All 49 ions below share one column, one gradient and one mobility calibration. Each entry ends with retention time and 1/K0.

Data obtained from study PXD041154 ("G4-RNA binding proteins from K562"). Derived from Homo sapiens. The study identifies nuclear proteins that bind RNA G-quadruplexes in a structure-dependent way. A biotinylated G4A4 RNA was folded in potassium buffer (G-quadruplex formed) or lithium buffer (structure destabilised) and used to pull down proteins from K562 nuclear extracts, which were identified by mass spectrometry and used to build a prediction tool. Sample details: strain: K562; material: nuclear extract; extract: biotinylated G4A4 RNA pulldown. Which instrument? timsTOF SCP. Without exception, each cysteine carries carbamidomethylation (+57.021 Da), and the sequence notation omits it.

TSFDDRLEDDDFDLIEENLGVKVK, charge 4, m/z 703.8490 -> 1/K0 0.926, RT 39.3 min
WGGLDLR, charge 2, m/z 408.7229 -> 1/K0 0.753, RT 26.9 min
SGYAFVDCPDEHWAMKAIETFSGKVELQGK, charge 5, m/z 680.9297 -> 1/K0 0.905, RT 41.7 min
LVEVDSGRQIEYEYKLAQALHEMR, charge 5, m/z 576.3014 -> 1/K0 0.860, RT 32.3 min
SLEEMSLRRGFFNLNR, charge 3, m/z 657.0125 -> 1/K0 0.863, RT 29.4 min
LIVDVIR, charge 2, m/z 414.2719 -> 1/K0 0.755, RT 26.1 min
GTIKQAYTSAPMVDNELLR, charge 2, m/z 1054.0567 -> 1/K0 1.174, RT 26.3 min
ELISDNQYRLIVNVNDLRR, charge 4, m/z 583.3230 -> 1/K0 0.806, RT 30.3 min
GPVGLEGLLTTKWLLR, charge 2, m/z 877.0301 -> 1/K0 1.158, RT 42.4 min
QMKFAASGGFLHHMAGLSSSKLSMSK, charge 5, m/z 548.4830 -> 1/K0 0.849, RT 25.7 min
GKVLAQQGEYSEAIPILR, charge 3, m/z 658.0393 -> 1/K0 0.894, RT 28.0 min
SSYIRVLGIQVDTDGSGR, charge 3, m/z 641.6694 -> 1/K0 0.826, RT 31.7 min
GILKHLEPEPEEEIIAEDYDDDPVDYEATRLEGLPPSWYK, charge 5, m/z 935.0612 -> 1/K0 1.084, RT 37.6 min
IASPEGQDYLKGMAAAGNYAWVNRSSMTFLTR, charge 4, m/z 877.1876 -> 1/K0 1.067, RT 37.9 min
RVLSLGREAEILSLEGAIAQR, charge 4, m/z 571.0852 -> 1/K0 0.864, RT 32.5 min
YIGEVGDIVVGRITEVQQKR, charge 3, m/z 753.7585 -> 1/K0 1.004, RT 30.4 min
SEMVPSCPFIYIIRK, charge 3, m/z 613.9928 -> 1/K0 0.839, RT 33.7 min
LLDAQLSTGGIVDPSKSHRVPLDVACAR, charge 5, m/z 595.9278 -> 1/K0 0.931, RT 25.9 min
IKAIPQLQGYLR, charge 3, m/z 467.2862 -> 1/K0 0.736, RT 26.9 min
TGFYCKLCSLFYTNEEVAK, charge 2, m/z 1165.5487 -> 1/K0 1.249, RT 35.8 min
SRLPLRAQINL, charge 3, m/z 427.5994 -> 1/K0 0.724, RT 24.2 min
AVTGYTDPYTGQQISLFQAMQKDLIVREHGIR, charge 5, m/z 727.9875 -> 1/K0 0.940, RT 36.8 min
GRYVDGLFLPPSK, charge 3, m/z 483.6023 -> 1/K0 0.751, RT 25.9 min
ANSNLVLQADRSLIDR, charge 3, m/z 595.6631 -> 1/K0 0.848, RT 26.7 min
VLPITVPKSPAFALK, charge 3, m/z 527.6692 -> 1/K0 0.883, RT 30.4 min
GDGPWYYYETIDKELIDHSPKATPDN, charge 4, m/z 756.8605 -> 1/K0 0.930, RT 39.3 min
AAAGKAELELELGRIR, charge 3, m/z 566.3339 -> 1/K0 0.856, RT 24.3 min
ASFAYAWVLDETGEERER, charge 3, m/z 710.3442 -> 1/K0 0.931, RT 34.9 min
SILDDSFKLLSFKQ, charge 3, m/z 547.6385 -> 1/K0 0.832, RT 41.3 min
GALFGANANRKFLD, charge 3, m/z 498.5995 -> 1/K0 0.764, RT 24.7 min
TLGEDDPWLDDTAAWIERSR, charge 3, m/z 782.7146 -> 1/K0 0.999, RT 41.5 min
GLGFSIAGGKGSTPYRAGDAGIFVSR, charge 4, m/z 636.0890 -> 1/K0 0.894, RT 28.7 min
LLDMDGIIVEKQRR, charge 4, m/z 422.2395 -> 1/K0 0.730, RT 24.1 min
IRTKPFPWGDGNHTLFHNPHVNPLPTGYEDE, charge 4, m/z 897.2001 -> 1/K0 0.944, RT 27.8 min
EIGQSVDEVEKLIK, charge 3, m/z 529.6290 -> 1/K0 0.830, RT 30.7 min
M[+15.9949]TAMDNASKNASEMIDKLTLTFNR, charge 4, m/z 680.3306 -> 1/K0 0.882, RT 39.0 min
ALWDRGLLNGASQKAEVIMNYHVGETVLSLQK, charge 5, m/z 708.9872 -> 1/K0 0.939, RT 39.5 min
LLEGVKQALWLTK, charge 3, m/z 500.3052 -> 1/K0 0.769, RT 31.7 min
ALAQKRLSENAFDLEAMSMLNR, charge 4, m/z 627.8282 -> 1/K0 0.875, RT 32.4 min
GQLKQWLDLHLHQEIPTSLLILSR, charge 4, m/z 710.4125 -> 1/K0 0.861, RT 39.7 min
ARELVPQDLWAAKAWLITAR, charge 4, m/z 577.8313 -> 1/K0 0.825, RT 38.3 min
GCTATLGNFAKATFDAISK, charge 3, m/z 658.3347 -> 1/K0 0.854, RT 37.3 min
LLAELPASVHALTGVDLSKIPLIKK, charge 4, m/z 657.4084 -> 1/K0 0.905, RT 38.3 min
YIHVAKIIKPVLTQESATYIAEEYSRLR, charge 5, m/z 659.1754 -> 1/K0 0.954, RT 32.3 min
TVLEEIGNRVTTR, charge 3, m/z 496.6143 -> 1/K0 0.795, RT 24.4 min
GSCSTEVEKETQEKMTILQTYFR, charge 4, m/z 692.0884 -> 1/K0 0.906, RT 34.1 min
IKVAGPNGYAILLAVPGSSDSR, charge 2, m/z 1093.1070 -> 1/K0 1.210, RT 33.3 min
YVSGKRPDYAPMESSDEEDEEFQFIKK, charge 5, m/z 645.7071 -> 1/K0 0.922, RT 24.2 min
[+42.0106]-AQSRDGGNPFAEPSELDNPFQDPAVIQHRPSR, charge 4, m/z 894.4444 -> 1/K0 1.000, RT 30.8 min